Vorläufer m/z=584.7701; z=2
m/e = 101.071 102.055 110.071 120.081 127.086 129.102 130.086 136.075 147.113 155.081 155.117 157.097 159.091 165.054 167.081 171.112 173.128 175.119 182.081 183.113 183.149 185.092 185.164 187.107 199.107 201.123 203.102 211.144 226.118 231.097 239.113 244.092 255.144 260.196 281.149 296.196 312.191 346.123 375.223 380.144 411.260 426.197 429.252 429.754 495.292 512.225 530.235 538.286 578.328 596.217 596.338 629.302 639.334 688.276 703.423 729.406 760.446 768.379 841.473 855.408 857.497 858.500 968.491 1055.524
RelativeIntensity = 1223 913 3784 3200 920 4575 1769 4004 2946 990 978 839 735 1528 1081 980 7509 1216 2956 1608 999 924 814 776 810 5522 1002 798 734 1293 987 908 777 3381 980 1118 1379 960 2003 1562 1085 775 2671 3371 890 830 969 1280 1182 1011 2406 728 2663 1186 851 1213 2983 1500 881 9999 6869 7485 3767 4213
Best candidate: TEDVDQVTVY
Probability correct: 75%
Could also be: something else (confidence 25%)
Neutral mass: 1167.526 Da
Labelled peaks:
136.075 → Imm-Y
182.081 → y1
231.097 → b2
101.071 → Imm-Q
688.276 → b6
203.102 → a2
281.149 → y2
346.123 → b3
102.055 → Imm-E

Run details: Digestion protease: trypsin. For these measurements the instrument was Q Exactive HF-X.